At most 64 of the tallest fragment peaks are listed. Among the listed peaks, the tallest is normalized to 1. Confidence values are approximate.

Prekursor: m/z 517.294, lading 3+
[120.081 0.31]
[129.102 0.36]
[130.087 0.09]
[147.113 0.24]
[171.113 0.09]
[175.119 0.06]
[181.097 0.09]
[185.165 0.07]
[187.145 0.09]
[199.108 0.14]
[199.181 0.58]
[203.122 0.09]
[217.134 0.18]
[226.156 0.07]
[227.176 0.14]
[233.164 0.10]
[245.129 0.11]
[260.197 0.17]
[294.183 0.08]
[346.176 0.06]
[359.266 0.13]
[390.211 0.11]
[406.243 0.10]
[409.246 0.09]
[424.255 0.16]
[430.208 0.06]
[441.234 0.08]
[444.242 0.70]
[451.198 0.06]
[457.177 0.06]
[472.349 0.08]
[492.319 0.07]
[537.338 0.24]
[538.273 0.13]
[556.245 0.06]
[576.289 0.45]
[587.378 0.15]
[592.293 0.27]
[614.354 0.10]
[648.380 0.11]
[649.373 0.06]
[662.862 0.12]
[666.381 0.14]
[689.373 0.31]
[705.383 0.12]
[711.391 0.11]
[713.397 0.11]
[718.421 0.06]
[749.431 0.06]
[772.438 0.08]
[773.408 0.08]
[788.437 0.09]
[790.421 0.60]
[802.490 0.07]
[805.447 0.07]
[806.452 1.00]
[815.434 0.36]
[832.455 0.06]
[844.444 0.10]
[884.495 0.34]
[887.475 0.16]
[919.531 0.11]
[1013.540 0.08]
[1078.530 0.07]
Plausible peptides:
* KPPTLEPS(-h2o)MDIVLK (70%)
Observed mass: 1548.860 Da
What each peak is:
- y1 +K, 147.113
- y2 +L, 260.197
- y3 +V, 359.266
- y4 +I, 472.349
- y5 +D, 587.378
- y6 +M, 718.421
- y8 +PS(-h2o), 884.495
- y9 +E, 1013.540
- y12 2+ +PTL, 662.862
- y13 2+ +P, 711.391
- b2 +KP, 226.156
- b4 +PT, 424.255
- b5 +L, 537.338
- b6 +E, 666.381
- b8 +PS(-h2o), 832.455
- b10 +MD, 1078.530
- y1-H2O, 129.102
- y1-NH3, 130.087
- b4-H2O, 406.243
- b6-H2O, 648.380
- b8-NH3, 815.434
- internal PPTL, 409.246
- internal PTLE, 441.234

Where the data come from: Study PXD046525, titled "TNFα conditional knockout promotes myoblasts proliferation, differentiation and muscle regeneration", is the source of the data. The sample analysed here came from Mus musculus. Sample details: material: primary myoblasts; genotype: floxed control (Tnf flox); time: 2 days differentiation; extract: nuclear protein fraction. Cleavage enzyme: trypsin. Acquisition: HCD on Orbitrap Exploris 480.